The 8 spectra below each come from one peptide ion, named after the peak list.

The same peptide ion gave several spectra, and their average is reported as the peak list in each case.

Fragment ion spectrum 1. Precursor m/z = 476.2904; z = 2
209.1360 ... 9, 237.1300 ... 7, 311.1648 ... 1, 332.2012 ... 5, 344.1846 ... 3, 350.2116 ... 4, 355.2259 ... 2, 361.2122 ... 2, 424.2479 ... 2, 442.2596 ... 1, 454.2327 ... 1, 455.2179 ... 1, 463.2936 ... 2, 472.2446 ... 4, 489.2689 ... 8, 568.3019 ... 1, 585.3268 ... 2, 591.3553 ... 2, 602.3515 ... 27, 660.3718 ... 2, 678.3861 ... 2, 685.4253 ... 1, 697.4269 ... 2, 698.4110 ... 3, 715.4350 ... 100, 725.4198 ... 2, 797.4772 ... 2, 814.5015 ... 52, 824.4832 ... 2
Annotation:
y3 361.2122
y4 489.2689
y5 602.3515
y6 715.4350
y7 814.5015
b2 237.1300
b3 350.2116
b4 463.2936
b5 591.3553
b6 678.3861
y3-NH3 344.1846
y4-NH3 472.2446
y5-NH3 585.3268
y6-H2O 697.4269
y6-NH3 698.4110
y7-NH3 797.4772
b3-H2O 332.2012
b6-H2O 660.3718
a2 209.1360
internal-ILQ 355.2259
internal-ILQS 442.2596
Best match: HVILQSVR, very high, 99%
Molecular formula: C42H74N14O11; Bonds covered: 6 of 7

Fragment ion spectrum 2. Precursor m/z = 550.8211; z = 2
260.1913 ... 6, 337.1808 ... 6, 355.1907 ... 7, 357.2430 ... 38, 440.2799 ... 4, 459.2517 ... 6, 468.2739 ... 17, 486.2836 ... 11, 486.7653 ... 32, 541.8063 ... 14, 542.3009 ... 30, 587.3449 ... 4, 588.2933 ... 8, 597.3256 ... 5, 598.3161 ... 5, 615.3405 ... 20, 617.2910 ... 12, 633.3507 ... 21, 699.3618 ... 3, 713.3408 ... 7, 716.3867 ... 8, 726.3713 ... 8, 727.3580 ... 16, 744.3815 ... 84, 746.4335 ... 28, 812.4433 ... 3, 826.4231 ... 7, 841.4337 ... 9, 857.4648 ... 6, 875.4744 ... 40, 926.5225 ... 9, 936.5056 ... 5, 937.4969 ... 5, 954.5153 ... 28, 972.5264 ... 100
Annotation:
y2 260.1913
y3 357.2430
y4 486.2836
y5 633.3507
y6 746.4335
y7 875.4744
y8 972.5264
y8²⁺ 486.7653
b3 355.1907
b4 468.2739
b5 615.3405
b6 744.3815
b7 841.4337
b8 954.5153
y7-H2O 857.4648
b3-H2O 337.1808
b5-H2O 597.3256
b5-NH3 598.3161
b6-H2O 726.3713
b6-NH3 727.3580
b8-H2O 936.5056
b8-NH3 937.4969
a4 440.2799
a5 587.3449
a6 716.3867
a8 926.5225
p-H2O²⁺ 541.8063
p-NH3²⁺ 542.3009
internal-PELFEP 713.3408
Best match: KPELFEPLK, very high, 99%
Molecular formula: C53H85N11O14; Bonds covered: 8 of 8

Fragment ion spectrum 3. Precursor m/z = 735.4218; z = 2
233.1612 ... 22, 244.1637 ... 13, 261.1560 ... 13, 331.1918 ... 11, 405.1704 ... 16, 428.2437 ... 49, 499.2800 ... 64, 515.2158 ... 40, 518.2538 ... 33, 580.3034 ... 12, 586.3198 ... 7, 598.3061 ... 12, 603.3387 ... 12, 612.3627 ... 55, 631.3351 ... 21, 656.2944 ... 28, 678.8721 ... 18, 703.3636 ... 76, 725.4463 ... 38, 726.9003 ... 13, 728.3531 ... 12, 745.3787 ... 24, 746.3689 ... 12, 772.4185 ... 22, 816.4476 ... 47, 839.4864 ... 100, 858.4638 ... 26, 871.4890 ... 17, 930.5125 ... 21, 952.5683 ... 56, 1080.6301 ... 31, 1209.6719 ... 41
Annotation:
y2 244.1637
y3 331.1918
y4 428.2437
y5 499.2800
y6 612.3627
y7 725.4463
y8 839.4864
y9 952.5683
y10 1080.6301
y11 1209.6719
y12²⁺ 678.8721
b2 261.1560
b4 518.2538
b5 631.3351
b6 745.3787
b7 858.4638
b6-NH3 728.3531
a2 233.1612
a5 603.3387
p-NH3²⁺ 726.9003
internal-FEQ 405.1704
Best match: IFEQLNIIAPSPK, very high, 99%
Molecular formula: C69H112N16O19; Bonds covered: 11 of 12

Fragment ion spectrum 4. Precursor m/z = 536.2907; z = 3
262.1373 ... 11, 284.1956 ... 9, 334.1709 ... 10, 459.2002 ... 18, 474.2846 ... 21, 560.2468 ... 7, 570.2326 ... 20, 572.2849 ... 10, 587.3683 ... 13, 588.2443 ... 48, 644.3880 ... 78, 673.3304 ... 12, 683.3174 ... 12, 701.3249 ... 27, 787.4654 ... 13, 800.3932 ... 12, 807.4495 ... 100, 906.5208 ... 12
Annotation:
y2 262.1373
y4 474.2846
y5 587.3683
y6 644.3880
y7 807.4495
y8 906.5208
b4 459.2002
b5 588.2443
b6 701.3249
b7 800.3932
b5-H2O 570.2326
b6-H2O 683.3174
a5 560.2468
a6 673.3304
internal-GII 284.1956
internal-YGI 334.1709
Best match: LEDTELVYGIIVDK, very high, 99%
Molecular formula: C73H119N15O25; Bonds covered: 8 of 13

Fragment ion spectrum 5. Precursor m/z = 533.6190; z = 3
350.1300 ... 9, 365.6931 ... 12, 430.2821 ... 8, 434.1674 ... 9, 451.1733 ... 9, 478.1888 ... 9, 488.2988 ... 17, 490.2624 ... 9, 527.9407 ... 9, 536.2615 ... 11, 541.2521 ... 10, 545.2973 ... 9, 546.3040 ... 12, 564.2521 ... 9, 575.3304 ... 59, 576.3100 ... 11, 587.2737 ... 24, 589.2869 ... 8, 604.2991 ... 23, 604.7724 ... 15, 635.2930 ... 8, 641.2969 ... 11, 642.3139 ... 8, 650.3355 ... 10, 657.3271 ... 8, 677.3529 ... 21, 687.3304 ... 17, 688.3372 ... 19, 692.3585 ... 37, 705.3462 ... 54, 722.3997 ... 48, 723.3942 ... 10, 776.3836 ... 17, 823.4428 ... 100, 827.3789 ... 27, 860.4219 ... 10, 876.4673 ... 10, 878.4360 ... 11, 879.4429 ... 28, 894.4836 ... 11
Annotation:
y4 488.2988
y5 575.3304
y6 722.3997
y7 823.4428
y8 894.4836
b4 490.2624
b5 604.2991
b6 705.3462
b7 776.3836
y8-H2O 876.4673
b5-NH3 587.2737
b6-H2O 687.3304
b11-H2O²⁺ 604.7724
a5 576.3100
a6 677.3529
p-NH3³⁺ 527.9407
internal-FSD 350.1300
internal-TFSD 451.1733
internal-DFNT 478.1888
y6+i 723.3942
Best match: KVDFNTATFSDILK, very high, 99%
Molecular formula: C73H115N17O23; Bonds covered: 7 of 13

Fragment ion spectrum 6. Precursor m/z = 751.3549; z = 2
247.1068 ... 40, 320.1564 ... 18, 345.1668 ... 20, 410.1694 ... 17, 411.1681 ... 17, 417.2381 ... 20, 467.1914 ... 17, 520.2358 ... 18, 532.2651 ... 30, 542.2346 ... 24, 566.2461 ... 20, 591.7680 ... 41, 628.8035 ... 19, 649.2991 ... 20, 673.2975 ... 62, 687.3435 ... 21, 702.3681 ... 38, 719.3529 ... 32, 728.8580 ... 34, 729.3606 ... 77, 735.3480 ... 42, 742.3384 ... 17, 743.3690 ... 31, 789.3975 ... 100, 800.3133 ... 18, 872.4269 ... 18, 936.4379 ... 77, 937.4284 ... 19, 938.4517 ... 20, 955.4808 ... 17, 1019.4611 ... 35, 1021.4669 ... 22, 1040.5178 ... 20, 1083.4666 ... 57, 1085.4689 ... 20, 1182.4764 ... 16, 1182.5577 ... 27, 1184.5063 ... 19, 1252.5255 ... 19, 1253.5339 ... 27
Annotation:
y3 417.2381
y4 532.2651
y6 702.3681
y7 789.3975
y8 936.4379
y9 1083.4666
y9²⁺ 542.2346
y10²⁺ 591.7680
y11²⁺ 673.2975
b3 320.1564
b5 566.2461
b7 800.3133
y8-CH4SO 872.4269
y9-CH4SO 1019.4611
b6-CH4SO 649.2991
p-CH4SO²⁺ 719.3529
p-H2O²⁺ 742.3384
internal-VM(+15.99) 247.1068
internal-YVM(+15.99) 410.1694
y8+i 937.4284
Best match: GVYVM(+15.99)M(+15.99)SGLDLER, very high, 99%
Molecular formula: C63H104N16O22S2; Bonds covered: 8 of 12

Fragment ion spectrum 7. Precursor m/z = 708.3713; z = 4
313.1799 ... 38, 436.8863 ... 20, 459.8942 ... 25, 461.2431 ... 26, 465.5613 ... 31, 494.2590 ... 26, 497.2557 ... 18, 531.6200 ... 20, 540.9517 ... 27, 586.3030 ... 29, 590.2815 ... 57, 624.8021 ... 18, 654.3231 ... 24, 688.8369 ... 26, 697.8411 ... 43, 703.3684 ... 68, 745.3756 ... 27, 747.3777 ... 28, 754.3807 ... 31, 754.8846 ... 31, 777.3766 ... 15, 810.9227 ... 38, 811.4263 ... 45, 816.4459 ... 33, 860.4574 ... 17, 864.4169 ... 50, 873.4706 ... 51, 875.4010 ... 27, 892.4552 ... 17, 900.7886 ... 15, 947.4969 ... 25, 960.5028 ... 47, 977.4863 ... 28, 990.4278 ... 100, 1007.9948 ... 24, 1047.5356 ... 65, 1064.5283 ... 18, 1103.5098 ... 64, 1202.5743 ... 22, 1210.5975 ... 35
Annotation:
y3 461.2431
y4 590.2815
y5 703.3684
y6 816.4459
y7 873.4706
y8 960.5028
y9 1047.5356
y10 1210.5975
b12²⁺ 654.3231
b13²⁺ 697.8411
b13³⁺ 465.5613
b14²⁺ 754.3807
b15²⁺ 810.9227
b15³⁺ 540.9517
b16²⁺ 892.4552
b19²⁺ 1007.9948
b20²⁺ 1064.5283
b13-H2O²⁺ 688.8369
b14²⁺+i 754.8846
b15²⁺+i 811.4263
Best match: IQTKPHGHGDVHSLLYSSGLLEQWK, high, 90%
Molecular formula: C128H196N36O37; Bonds covered: 11 of 24

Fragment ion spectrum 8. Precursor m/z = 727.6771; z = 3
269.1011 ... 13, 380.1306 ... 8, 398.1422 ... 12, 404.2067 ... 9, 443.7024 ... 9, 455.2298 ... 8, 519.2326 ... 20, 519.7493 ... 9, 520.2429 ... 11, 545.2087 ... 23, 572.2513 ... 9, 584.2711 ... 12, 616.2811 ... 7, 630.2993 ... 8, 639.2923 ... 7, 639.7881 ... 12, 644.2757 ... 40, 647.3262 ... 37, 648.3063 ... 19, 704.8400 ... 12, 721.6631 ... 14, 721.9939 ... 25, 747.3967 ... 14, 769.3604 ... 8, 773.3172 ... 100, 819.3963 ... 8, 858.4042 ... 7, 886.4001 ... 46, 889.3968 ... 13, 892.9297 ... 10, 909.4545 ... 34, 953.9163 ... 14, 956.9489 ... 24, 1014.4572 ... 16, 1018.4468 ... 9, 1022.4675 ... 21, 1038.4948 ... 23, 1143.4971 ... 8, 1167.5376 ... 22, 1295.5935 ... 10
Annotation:
y3 404.2067
y4 519.2326
y5 647.3262
y7 909.4545
y7²⁺ 455.2298
y8 1038.4948
y8²⁺ 519.7493
y9 1167.5376
y9²⁺ 584.2711
y10 1295.5935
y10²⁺ 648.3063
y11²⁺ 704.8400
y12²⁺ 769.3604
y15²⁺ 956.9489
y16²⁺ 1022.4675
b2 269.1011
b3 398.1422
b4 545.2087
b5 644.2757
b6 773.3172
b7 886.4001
b7²⁺ 443.7024
b8 1014.4572
b9 1143.4971
b9²⁺ 572.2513
b14²⁺ 889.3968
b15²⁺ 953.9163
y5-NH3 630.2993
y10-H2O²⁺ 639.2923
y10-NH3²⁺ 639.7881
b3-H2O 380.1306
a5 616.2811
a7 858.4042
p-H2O³⁺ 721.6631
p-NH3³⁺ 721.9939
y8²⁺+i 520.2429
Best match: HMEFVEIQEEYVKDEQK, very high, 99%
Molecular formula: C96H145N23O33S; Bonds covered: 14 of 16

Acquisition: Sample organism: Zea mays. Fragmentation method: CID.